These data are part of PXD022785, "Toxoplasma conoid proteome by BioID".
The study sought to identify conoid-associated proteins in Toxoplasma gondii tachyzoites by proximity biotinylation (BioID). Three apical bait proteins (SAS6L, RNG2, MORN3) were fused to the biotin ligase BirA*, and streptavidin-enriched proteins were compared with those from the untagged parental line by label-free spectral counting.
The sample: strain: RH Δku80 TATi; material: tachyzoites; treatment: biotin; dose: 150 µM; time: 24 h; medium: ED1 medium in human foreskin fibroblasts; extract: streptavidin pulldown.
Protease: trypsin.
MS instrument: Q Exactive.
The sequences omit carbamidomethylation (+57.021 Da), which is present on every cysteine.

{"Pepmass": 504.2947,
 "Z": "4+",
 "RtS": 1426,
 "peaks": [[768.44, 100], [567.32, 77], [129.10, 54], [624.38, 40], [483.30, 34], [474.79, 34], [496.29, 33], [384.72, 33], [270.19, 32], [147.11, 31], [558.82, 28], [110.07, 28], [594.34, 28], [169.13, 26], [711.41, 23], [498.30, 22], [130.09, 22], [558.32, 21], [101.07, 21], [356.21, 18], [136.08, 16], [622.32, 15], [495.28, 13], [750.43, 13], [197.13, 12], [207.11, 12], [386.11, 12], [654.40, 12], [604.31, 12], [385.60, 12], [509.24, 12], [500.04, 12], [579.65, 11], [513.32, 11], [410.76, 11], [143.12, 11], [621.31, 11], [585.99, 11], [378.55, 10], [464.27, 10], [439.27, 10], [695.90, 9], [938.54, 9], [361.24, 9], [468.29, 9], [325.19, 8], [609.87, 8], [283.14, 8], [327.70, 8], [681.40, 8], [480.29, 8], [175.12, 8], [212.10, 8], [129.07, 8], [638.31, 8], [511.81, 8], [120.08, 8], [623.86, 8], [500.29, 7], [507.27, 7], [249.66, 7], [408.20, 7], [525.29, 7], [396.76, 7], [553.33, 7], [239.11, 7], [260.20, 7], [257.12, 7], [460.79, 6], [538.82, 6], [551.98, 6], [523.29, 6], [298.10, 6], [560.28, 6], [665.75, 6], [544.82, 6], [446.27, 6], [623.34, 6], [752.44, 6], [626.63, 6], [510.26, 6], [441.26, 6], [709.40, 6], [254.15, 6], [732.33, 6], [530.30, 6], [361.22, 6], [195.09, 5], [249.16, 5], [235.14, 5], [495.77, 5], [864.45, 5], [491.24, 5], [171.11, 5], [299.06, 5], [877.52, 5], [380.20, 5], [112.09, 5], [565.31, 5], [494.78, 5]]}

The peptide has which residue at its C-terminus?
Lysine, i.e. K.

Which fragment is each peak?
768.44 y8+, 567.32 b11++, 129.10 y1-H2O+, 624.38 b5+, 474.79 b9++, 496.29 b4+, 384.72 y8++, 270.19 b2+, 147.11 y1+, 558.82 b11-NH3++, 110.07 Imm-H, 169.13 internal PV-CO, 711.41 y7+, 498.30 y4+, 130.09 y1-NH3+, 558.32 b11-H2O++, 101.07 Imm-Q, 356.21 y7++, 750.43 y8-H2O+, 197.13 internal PV, 654.40 y6+, 500.04 precursor-NH3++++, 410.76 b7++, 143.12 internal GL-CO, 378.55 b11+++, 464.27 y15+++, 439.27 b8++, 695.90 y15++, 938.54 y10+, 361.24 y3+, 468.29 a4+, 325.19 internal PVGA, 327.70 y6++, 480.29 y4-H2O+, 175.12 b3-H2O++, 129.07 internal GA, 623.86 b12++, 500.29 precursor-NH3++++ isotope, 249.66 y4++, 525.29 y11-NH3++, 239.11 internal HT, 260.20 y2+, 257.12 internal GAQ, 538.82 b10++, 551.98 b17+++, 441.26 y9++, 709.40 b15++, 254.15 internal PVG, 530.30 b10-NH3++, 361.22 b6++, 171.11 internal GL, 877.52 b8+, 112.09 Imm-R-NH3

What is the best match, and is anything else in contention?
RLPEKPVGAQGLGGGVHTIK
P(correct): 99%

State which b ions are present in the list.
b2, b4, b5, b6, b7, b8, b9, b10, b11, b12, b15 and b17.

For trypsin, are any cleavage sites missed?
Yes; the enzyme missed 1, after R1.

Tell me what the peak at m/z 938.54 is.
For m/z 938.54, the assignment is y10+: the last 10 residues (GLGGGVHTIK), charge 1+.

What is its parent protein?
Putative Ras-related protein Rab-5C (BN1205_070135, A0A125YVT5), residues 199 to 218.